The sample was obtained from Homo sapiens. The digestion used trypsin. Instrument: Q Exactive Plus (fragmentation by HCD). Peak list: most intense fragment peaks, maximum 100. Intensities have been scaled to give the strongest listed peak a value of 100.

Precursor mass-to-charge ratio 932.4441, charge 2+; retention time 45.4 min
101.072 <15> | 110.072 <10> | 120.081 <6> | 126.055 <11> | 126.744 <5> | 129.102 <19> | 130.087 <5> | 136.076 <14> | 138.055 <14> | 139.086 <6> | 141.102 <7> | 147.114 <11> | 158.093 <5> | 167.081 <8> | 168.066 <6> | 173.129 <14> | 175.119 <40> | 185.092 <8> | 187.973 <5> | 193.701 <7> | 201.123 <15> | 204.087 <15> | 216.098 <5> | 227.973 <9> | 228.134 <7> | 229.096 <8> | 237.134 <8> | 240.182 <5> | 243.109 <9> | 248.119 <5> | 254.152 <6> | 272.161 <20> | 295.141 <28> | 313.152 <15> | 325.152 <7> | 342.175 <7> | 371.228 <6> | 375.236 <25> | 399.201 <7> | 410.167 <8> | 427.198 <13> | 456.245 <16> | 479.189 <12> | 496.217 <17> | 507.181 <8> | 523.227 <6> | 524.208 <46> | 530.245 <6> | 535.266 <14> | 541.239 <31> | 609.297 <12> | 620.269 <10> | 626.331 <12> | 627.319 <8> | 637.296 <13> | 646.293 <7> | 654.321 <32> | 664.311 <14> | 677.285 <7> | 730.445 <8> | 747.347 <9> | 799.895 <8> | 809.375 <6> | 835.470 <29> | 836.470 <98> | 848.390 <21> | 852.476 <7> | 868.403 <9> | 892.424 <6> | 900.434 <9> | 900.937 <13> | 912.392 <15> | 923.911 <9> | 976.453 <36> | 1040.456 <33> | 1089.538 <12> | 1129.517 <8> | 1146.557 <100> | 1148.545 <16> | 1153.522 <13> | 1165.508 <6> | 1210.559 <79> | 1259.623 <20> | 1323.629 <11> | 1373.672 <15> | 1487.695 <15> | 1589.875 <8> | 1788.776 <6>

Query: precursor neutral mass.
Result 1862.874 Da; calc: (m/z − 1.00728) × 2.

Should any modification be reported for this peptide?
Yes. Reportable: oxidation on M11 and carbamidomethylation on C13.

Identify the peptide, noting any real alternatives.
PSQNNIGIQTM[+15.9949]EC[+57.0215]SLR (0.99)

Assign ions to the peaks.
101.072 -> imm. Q | 158.093 -> y1-NH3 | 167.081 -> b2-H2O | 175.119 -> y1 | 185.092 -> b2 | 295.141 -> b3-H2O | 313.152 -> b3 | 342.175 -> NNI internal | 375.236 -> y3 | 399.201 -> a4 | 410.167 -> b4-NH3 | 427.198 -> b4 | 523.227 -> b5-H2O | 524.208 -> b5-NH3 | 535.266 -> y4 | 541.239 -> b5 | 626.331 -> a6 | 637.296 -> b6-NH3 | 646.293 -> y5-H2O | 654.321 -> b6 | 664.311 -> y5 | 747.347 -> y6-CH4SO | 848.390 -> y7-CH4SO | 912.392 -> y7 | 976.453 -> y8-CH4SO | 1040.456 -> y8 | 1089.538 -> y9-CH4SO | 1146.557 -> y10-CH4SO | 1153.522 -> y9 | 1210.559 -> y10 | 1323.629 -> y11

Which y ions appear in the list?
y1, y3, y4, y5, y7, y8, y9, y10 and y11.

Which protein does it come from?
TP53-binding protein 1 (TP53BP1, Q12888), residues 1147 to 1162.

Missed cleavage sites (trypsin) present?
No missed sites.

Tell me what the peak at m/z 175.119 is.
You are looking at y1 at m/z 175.119, which corresponds to the last residue (R), charge 1+.